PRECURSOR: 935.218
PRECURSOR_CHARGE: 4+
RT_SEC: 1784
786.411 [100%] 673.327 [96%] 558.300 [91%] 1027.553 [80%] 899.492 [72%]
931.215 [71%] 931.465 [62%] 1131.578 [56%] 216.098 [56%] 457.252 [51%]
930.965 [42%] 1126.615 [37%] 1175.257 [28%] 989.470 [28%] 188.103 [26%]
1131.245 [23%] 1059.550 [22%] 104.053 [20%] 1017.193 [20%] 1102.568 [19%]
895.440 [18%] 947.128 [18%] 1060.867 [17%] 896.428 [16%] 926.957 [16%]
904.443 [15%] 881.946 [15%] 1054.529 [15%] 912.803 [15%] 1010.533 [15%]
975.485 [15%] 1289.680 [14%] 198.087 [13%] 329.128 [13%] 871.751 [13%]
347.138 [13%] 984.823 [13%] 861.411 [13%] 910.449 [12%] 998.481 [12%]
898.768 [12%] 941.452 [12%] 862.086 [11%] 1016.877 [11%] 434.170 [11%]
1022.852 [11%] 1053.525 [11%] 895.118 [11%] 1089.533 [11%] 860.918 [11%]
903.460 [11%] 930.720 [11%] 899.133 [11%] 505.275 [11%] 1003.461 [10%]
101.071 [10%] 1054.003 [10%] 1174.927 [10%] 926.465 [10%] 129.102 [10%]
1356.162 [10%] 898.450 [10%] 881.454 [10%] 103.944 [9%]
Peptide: NTMSQGAGKQPSDRYVAWKAGSQYVQLLDTPANR
Reliability: confident, 99%
PTMs: none; Calculated mass: 3736.8380 Da; Protein match: Tetratricopeptide TPR_2 repeat protein (Amuc_0544, B2UP12); Organism: Akkermansia muciniphila
What each peak is: 786.41 = y7 | 673.33 = y6 | 558.30 = y5 | 1027.55 = y9 | 899.49 = y8 | 931.22 = p-17^4+ iso1 | 931.47 = p-17^4+ iso2 | 1131.58 = y20-18^2+ | 216.10 = b2 | 457.25 = y4 | 930.97 = p-17^4+ | 1126.62 = y10 | 1175.26 = y32^3+ iso1 | 989.47 = b18^2+ | 188.10 = a2 | 1131.25 = y31^3+ | 1059.55 = y29^3+ | 104.05 = Imm-M | 947.13 = b26^3+ | 1060.87 = b29^3+ | 896.43 = b17^2+ | 904.44 = b25^3+ | 1010.53 = y9-17 | 1289.68 = y11 | 198.09 = b2-18 | 329.13 = b3-18 | 347.14 = b3 | 984.82 = b27^3+ | 1016.88 = y27^3+ | 434.17 = b4 | 1053.53 = b19^2+ | 860.92 = b16^2+ | 930.72 = p-18^4+ | 505.28 = y9-18^2+ | 1003.46 = b10 | 101.07 = Imm-Q | 1174.93 = y32^3+ | 1356.16 = b25^2+

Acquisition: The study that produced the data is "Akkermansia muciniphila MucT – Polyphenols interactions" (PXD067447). The biological material was derived from Akkermansia muciniphila ATCC BAA-835. The sample: strain: MucT (ATCC BAA-835); material: cells; medium: basal medium; treatment: vehicle control; time: 21 h. The peptides come from proteins digested with trypsin. Measured on Orbitrap Exploris 480 (HCD).